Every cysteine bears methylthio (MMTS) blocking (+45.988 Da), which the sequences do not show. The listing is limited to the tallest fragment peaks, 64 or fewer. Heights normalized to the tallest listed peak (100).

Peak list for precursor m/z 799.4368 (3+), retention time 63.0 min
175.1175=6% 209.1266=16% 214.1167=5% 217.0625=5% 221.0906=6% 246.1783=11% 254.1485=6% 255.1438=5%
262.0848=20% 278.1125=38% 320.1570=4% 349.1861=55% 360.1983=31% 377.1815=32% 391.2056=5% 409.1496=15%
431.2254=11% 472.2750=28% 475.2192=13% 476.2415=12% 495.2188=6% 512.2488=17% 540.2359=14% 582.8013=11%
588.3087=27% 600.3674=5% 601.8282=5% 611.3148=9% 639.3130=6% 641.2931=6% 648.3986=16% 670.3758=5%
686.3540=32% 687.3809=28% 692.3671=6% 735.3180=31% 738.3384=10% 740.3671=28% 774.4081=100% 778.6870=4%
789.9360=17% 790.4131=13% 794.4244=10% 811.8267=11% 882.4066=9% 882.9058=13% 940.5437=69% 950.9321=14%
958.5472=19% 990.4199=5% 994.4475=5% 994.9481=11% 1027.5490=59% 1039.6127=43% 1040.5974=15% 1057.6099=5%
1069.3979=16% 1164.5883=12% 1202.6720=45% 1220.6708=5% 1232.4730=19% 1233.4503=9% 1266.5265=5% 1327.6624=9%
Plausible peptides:
- TGLADLM[Oxidation]VLRPSIFHEKEPVK - 60%
Measured neutral mass: 2395.289 Da
Ions assigned: y2 (246.1783) | b3-H2O (254.1485) | y4 (472.2750) | y5 (600.3674) | b18^2 (1027.5490)

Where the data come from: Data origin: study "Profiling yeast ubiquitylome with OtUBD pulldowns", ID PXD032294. The sample analysed here came from Saccharomyces cerevisiae. The sample: material: whole cell lysate, affinity pulldown eluate; medium: YPD; time: mid-exponential phase. The digestion used trypsin. Mass spectrometer: Q Exactive.